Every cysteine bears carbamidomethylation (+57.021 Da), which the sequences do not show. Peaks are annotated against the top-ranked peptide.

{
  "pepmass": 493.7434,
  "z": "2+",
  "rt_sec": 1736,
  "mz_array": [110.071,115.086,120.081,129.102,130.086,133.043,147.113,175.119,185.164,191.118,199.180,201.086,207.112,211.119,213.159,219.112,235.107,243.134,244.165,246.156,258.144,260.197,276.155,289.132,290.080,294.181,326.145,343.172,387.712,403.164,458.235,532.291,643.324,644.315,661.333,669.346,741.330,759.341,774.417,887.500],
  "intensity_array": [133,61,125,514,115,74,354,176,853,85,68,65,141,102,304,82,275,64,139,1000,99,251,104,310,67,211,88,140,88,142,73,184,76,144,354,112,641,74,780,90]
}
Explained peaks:
- y_1 +R, 175.12
- y_2 +A, 246.16
- y_4 +PD, 458.24
- y_5 +W, 644.32
- y_6 +D, 759.34
- b_3 +ARD, 343.17
- b_6 +WPD, 741.33
- b_2-NH3, 211.12
- b_3-NH3, 326.15
First choice: ARDWPDAR
Confidence in the match: confident, 99%
Elemental formula: C42H63N15O13
Precursor error: -0.7 ppm
Intensity explained: 28%
Cleavages seen: 5 of 7
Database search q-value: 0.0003
Specificity: one end was not made by the enzyme
Order not shown by the fragments: A1-R2, P5-D6

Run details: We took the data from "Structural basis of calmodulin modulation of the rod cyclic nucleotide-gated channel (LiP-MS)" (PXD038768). Sampled organism(s): Bos taurus. Conditions of this sample: material: rod outer segment membranes. The peptides result from digestion with trypsin. Fragmentation by HCD; spectra measured on Orbitrap Exploris 480.